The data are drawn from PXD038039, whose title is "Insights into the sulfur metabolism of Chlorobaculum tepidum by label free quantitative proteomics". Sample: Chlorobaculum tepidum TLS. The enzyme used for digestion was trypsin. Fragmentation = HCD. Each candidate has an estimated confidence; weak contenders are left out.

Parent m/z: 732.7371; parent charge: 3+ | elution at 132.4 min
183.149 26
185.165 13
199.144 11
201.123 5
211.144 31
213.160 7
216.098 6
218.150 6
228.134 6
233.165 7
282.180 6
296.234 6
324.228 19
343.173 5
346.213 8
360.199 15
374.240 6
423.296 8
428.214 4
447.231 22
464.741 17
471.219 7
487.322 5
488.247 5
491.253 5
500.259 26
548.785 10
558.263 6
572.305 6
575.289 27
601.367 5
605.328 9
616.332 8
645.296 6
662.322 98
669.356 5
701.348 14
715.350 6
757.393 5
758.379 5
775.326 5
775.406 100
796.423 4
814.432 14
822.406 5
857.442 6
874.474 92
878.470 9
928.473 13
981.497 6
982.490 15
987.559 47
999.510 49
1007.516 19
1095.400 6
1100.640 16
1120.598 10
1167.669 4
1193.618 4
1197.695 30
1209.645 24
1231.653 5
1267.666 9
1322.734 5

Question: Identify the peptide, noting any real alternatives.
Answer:
#1 AADKSVELNAPLIVISQSGGAR, very strong, 99%

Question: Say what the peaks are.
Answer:
775.406	y8
662.322	y7
874.474	y9
999.510	b10
987.559	y10
211.144	internal PL
1197.695	y12
575.289	y6
183.149	internal PL-CO
500.259	b10^2+
1209.645	b12
447.231	y5
324.228	internal PLI
464.741	b9^2+
1100.640	y11
982.490	b10-NH3
360.199	y4
701.348	b7
814.432	b8
928.473	b9
185.165	internal IV-CO
548.785	b11^2+
605.328	b12^2+
423.296	internal PLIV
213.160	internal IV
228.134	internal LN
282.180	internal APL
981.497	b10-H2O
857.442	y9-NH3
572.305	b6
216.098	internal SQ
558.263	y6-NH3
645.296	y7-NH3
343.173	y4-NH3
758.379	y8-NH3
1322.734	b13
491.253	b10-H2O^2+
757.393	y8-H2O
201.123	internal IS
796.423	b8-H2O
428.214	internal ELNA
Apparently also in the isolation window: VVFLENYNIGVAK (2+), giving b2 199.144, y2 218.150, b3 346.213, y4 374.240, y5 487.322, y6 601.367, y8 878.470, y9 1007.516, y10 1120.598, y11 1267.666